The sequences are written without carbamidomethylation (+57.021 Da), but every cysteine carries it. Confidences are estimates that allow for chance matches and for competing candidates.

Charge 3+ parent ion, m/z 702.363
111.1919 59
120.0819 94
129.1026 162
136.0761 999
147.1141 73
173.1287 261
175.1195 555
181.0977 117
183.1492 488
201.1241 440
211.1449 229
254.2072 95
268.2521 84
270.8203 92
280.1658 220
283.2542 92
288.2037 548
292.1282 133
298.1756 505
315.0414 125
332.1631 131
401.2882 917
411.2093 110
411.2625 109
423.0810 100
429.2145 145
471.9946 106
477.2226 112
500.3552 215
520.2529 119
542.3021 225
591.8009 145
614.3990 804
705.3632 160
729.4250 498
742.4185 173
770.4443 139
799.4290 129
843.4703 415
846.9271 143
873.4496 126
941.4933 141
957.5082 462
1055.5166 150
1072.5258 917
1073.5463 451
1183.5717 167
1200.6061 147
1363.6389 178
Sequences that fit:
* LSPISMLYQDNNDNVILR - confident, 99%
Modified residues: none
Formula: C91H149N25O30S
Theoretical neutral mass: 2104.0623 Da
Cleavages seen: 14 of 17
Taxon: Homo sapiens
Neutral mass: 2104.067 Da
Order not fixed by the main ion series: L1-S2, S5-L7
Fragment matches: 175.12 y1, 288.20 y2, 401.29 y3, 500.36 y4, 614.40 y5, 729.43 y6, 843.47 y7, 957.51 y8, 1072.53 y9, 1200.61 y10, 201.12 b2, 298.18 b3, 411.26 b4, 742.42 b7, 1055.52 y9-NH3, 1183.57 y10-NH3, 591.80 y10-H2O²⁺, 280.17 b3-H2O, 173.13 a2, 183.15 internal PI-CO, 211.14 internal PI, 292.13 internal YQ, 332.16 internal ISM, 429.21 internal PISM, 542.30 internal PISML, 705.36 internal PISMLY, 136.08 imm. Y

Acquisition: The sample was obtained from Homo sapiens. Enzyme used for proteolysis: trypsin. Precursors were fragmented using HCD.